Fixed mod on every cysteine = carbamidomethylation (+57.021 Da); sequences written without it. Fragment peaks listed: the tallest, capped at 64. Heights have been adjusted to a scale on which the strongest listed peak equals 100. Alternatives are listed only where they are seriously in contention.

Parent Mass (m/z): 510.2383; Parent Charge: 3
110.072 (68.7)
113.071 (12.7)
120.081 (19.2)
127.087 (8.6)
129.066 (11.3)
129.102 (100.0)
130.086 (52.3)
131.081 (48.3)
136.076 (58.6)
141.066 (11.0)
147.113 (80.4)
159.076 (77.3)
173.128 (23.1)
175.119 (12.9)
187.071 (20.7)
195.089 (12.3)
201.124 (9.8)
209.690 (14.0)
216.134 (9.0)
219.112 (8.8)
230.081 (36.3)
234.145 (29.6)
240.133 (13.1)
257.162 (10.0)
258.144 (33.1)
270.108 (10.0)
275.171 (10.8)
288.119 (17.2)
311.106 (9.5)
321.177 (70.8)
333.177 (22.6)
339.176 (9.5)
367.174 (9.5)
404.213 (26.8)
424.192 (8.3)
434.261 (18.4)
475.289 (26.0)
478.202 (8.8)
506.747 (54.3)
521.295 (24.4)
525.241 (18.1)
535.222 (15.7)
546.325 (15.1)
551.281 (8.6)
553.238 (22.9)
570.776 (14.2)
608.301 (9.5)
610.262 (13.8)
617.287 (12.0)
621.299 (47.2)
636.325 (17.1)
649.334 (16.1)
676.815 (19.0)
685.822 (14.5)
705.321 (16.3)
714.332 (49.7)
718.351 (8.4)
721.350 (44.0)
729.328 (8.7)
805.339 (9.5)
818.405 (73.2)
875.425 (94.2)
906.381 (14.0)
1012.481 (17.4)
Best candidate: TGETGAHGPP(+15.99)GFAGEK
How sure: probable, 90%
Monoisotopic mass: 1527.6954 Da; Error: -1.5 ppm; Intensity explained: 65%; Bonds covered: 13 of 15; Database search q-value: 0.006; Observed mass: 1527.693 Da; Order not fixed by the main ion series: G5-A6, G14-E15
What each peak is:
| m/z | ion |
|---|---|
| 129.10 | y1-H2O |
| 875.43 | y9 |
| 147.11 | y1 |
| 159.08 | b2 |
| 818.41 | y8 |
| 110.07 | immonium H |
| 506.75 | y10^2 |
| 130.09 | y1-NH3 |
| 714.33 | y15^2 |
| 131.08 | a2 |
| 621.30 | y13^2 |
| 721.35 | y7 |
| 258.14 | y2-H2O |
| 404.21 | y4 |
| 333.18 | y3 |
| 187.07 | internal GE |
| 120.08 | immonium F |
| 676.82 | y14-H2O^2 |
| 1012.48 | y10 |
| 288.12 | b3 |
| 705.32 | y15-H2O^2 |
| 685.82 | y14^2 |
| 570.78 | y12^2 |
| 195.09 | internal HG |
| 129.07 | internal GA |
| 141.07 | b2-H2O |
| 270.11 | b3-H2O |
| 367.17 | internal TGAH |
| 608.30 | y6 |
| 219.11 | internal FA |
| 551.28 | y5 |

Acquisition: Derived from Ursus arctos arctos. Plasma proteomics of wild subadult Scandinavian brown bears sampled during hibernation (winter) and in the active state (summer). Paired winter and summer samples from the same bears allow identification of proteins linked to hibernation physiology. Recorded for this sample: material: blood plasma (EDTA); extract: 50K MWCO filter permeate. Digestion was done with trypsin. Spectra were acquired by HCD fragmentation; the instrument was Q Exactive HF.